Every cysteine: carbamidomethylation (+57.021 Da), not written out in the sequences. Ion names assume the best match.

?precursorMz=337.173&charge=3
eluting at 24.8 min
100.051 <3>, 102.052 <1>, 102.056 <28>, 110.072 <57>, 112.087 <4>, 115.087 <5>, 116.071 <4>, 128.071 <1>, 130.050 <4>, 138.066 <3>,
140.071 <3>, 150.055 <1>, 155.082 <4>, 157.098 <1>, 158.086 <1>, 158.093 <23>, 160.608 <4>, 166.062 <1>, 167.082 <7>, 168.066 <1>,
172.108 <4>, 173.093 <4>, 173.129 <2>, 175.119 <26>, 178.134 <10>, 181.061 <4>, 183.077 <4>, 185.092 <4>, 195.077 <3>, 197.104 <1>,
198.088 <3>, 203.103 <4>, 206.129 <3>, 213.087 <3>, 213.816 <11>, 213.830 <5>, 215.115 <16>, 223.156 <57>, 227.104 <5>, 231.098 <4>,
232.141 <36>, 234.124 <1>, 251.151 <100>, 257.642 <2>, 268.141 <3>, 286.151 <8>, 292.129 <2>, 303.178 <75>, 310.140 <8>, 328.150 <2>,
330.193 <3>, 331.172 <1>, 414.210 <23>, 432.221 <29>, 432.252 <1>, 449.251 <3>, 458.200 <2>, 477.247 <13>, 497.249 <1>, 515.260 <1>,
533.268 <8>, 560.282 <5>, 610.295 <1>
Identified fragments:
175.119 → y1+
232.141 → y2+
303.178 → y3+
432.221 → y4+
533.268 → y5+
251.151 → b2+
477.247 → b4+
158.093 → y1-NH3+
215.115 → y2-NH3+
286.151 → y3-NH3+
414.210 → y4-H2O+
515.260 → y5-H2O+
330.193 → b3-H2O+
560.282 → b5-H2O+
223.156 → a2+
449.251 → a4+
331.172 → precursor-H2O+++
203.103 → int. ET-CO
213.087 → int. ET-H2O
227.104 → int. PE
231.098 → int. ET
310.140 → int. PET-H2O
328.150 → int. PET
102.056 → immonium E
110.072 → immonium H
112.087 → immonium R-NH3
Interpretation: HLPETEAGR
P(correct): 99%
Alternatives: none in contention
PTMs: none
Theoretical neutral mass: 1008.4989 Da
Explained intensity: 82%
Backbone bonds with an ion: 6 of 8
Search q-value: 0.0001
Source protein: T-cell surface glycoprotein CD5 (CD5, P06127)
Organism: Homo sapiens
Residues the ladder does not order: H1-L2, P3-E4

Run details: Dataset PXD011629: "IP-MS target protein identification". Experimental condition: material: SDS-PAGE gel band of immunoprecipitate; treatment: immunoprecipitation with monoclonal antibody; extract: antibody pull-down, in-gel digest. Protease: trypsin. Fragmentation was done with HCD.